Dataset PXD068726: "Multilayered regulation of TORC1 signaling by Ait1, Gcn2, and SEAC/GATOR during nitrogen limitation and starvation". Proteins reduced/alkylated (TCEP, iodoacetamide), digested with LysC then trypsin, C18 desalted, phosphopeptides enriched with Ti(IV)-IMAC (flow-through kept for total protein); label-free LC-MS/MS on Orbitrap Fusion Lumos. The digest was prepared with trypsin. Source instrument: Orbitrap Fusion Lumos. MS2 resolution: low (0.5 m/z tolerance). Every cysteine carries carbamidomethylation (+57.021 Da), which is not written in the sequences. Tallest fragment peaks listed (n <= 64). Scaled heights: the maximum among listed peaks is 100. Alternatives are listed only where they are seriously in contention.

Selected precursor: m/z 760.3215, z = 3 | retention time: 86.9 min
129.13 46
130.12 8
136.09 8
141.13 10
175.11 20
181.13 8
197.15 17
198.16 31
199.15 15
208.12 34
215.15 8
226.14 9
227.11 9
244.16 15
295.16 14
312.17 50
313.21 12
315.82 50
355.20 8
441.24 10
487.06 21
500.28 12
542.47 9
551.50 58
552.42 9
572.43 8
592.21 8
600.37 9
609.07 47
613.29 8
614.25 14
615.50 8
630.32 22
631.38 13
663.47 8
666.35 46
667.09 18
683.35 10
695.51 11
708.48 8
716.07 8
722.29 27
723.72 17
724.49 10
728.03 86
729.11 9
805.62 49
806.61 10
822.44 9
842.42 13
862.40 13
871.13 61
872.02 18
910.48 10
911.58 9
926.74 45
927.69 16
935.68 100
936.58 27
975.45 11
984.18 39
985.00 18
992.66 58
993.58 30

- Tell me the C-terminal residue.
  It is arginine (R).

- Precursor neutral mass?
  That works out to 2277.943 Da: (m/z − 1.00728) × 3.

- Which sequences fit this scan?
  S(ph)KNEMYDDDELNDLGRER (99%)

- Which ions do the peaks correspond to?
  Imm-Y 136.09, y1 175.11, b2-98 198.16, b3-98 312.17, y5(2+) 315.82, b4-98 441.24, y8(2+) 487.06, y4-17 500.28, y9(2+) 551.50, b5-98 572.43, y10(2+) 609.07, y5-17 613.29, y5 630.32, y11(2+) 666.35, y12(2+) 723.72, p-98(3+) 728.03, y13(2+) 805.62, y7-17 842.42, y14(2+) 871.13, b15(2+) 910.48, y15(2+) 935.68, y16(2+) 992.66

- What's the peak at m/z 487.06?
  The ion observed at m/z 487.06 is y8(2+). It represents the last 8 residues (LNDLGRER), charge 2+.

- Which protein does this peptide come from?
  Na(+)/H(+) antiporter (NHA1, Q99271), residues 568 to 585.

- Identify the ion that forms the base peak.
  m/z 935.68 = y15(2+); the last 15 residues (EMYDDDELNDLGRER), charge 2+.